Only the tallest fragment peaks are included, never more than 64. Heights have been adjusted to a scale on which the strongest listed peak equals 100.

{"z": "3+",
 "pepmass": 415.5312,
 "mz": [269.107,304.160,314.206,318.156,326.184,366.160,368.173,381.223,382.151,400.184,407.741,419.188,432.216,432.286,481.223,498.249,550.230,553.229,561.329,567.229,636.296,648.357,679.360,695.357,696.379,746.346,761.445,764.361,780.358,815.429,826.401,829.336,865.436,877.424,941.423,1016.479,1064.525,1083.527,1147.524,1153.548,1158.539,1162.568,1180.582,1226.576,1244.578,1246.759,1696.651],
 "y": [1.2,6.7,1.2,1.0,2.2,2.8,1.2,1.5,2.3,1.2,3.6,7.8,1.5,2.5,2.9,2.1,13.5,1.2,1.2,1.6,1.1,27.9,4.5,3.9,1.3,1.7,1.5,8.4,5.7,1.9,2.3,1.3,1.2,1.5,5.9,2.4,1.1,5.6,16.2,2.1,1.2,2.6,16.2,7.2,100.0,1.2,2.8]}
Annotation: 1244.578 precursor; 1147.524 y8; 550.230 y4; 764.361 y5; 419.188 y3; 304.160 y2; 941.423 b7; 1083.527 y8-CH4SO; 695.357 b5; 481.223 b4; 382.151 b3; 826.401 b6; 746.346 y5-H2O; 432.216 y6++; 877.424 b7-CH4SO; 318.156 b3-CH4SO
Possible identities:
1. PM[Oxidation]HVK[hydroxyisobutyryl]MDER (likely, 80%)
2. PMH[Oxidation]VK[hydroxyisobutyryl]MDER (unlikely, 10%)
Positional isomers that this scan does not fully resolve.
Species: Mus musculus

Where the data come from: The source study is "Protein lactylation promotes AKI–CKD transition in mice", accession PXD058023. The analysed material came from Mus musculus. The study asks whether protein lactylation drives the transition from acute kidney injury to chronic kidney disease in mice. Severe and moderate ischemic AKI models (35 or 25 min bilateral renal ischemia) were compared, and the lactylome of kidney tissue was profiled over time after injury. Sample conditions: material: kidney. The protease here was trypsin. Source instrument: timsTOF Pro. Fragment peaks have been charge-reduced to 1+ wherever their charge could be determined.